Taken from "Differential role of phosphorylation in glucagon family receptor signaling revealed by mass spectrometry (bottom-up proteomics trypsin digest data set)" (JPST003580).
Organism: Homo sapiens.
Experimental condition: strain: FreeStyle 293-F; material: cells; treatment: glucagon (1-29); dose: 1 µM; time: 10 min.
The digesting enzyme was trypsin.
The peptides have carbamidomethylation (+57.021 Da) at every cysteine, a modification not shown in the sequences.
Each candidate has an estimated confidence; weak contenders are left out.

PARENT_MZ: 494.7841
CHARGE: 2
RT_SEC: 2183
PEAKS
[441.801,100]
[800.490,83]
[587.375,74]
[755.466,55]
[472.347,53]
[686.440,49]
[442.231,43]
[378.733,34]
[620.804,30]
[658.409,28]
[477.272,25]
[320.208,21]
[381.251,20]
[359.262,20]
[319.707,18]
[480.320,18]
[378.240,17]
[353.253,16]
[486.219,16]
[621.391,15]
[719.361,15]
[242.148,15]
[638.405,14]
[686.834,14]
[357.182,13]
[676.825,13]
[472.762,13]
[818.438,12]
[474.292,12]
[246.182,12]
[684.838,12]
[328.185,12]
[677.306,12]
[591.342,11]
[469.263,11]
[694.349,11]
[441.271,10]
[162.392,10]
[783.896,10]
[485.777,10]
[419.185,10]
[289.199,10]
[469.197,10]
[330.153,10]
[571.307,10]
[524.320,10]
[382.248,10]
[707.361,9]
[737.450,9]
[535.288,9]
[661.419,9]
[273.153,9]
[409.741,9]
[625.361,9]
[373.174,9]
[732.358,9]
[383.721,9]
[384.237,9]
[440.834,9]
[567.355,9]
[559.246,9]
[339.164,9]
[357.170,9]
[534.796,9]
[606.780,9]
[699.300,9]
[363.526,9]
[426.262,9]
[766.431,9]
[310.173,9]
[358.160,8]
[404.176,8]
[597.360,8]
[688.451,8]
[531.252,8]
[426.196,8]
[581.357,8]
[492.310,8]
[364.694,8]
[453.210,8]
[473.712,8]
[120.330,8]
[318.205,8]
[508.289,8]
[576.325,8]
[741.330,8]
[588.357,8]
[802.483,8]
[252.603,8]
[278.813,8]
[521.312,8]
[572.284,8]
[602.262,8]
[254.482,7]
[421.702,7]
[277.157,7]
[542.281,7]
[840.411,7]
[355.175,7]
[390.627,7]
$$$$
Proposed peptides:
#1 STNVDLLVK (confidence 0.99)
Calculated monoisotopic mass: 987.5601 Da; Matched intensity: 25%; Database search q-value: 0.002; Protein: Protein SAAL1 (SAAL1, Q96ER3); Termini: one end was not made by the enzyme; Residues the ladder does not order: S1-T2, V8-K9
What each peak is: y(2) 246.182 | y(3) 359.262 | y(4) 472.347 | y(5) 587.375 | y(6) 686.440 | y(7) 800.490 | p-H2O++ 485.777 | int VDL 328.185 | int VDLL 441.271 | int NVDL 442.231